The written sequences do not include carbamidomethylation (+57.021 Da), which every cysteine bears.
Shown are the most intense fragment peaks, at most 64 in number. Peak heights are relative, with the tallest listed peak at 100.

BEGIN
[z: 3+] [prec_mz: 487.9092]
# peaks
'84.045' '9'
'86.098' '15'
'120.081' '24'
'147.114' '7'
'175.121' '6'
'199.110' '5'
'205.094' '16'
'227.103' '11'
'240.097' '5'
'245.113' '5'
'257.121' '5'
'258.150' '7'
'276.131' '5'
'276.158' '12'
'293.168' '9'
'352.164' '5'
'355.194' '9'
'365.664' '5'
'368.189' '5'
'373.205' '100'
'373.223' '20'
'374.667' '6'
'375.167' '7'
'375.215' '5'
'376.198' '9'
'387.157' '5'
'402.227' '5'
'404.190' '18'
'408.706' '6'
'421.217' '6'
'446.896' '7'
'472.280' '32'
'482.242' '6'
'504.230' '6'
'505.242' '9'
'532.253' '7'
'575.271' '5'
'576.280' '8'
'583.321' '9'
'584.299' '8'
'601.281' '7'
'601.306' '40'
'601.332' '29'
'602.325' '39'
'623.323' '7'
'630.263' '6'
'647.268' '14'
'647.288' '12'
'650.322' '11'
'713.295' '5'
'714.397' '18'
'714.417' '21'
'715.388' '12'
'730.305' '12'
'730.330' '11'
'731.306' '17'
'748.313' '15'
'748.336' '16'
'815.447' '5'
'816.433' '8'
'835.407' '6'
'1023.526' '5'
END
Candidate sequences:
1. FGAQQDTIEVPEK (confidence 0.99)
Mods: none
Formula: C64H100N16O23
Calculated monoisotopic mass: 1460.7147 Da
Source protein: DNA replication licensing factor MCM2 (MCM2, P49736)
Neutral mass: 1460.706 Da
Assigned peaks: 147.114 (y1); 276.158 (y2); 373.205 (y3); 472.280 (y4); 714.397 (y6); 815.447 (y7); 205.094 (b2); 276.131 (b3); 404.190 (b4); 532.253 (b5); 647.288 (b6); 748.336 (b7); 355.194 (y3-H2O); 584.299 (y5-NH3); 630.263 (b6-NH3); 730.305 (b7-H2O); 731.306 (b7-NH3); 376.198 (a4); 482.242 (p-NH3^3); 199.110 (internal PE-CO); 227.103 (internal PE); 84.045 (Imm-E-H2O); 86.098 (Imm-L/I); 120.081 (Imm-F)

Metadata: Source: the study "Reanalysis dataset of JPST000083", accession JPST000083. Species sampled: Homo sapiens. Sample conditions: strain: 414C2 induced pluripotent stem cell line; material: cells. Protease for the digest: trypsin. Mass spectrometer used: TripleTOF 5600.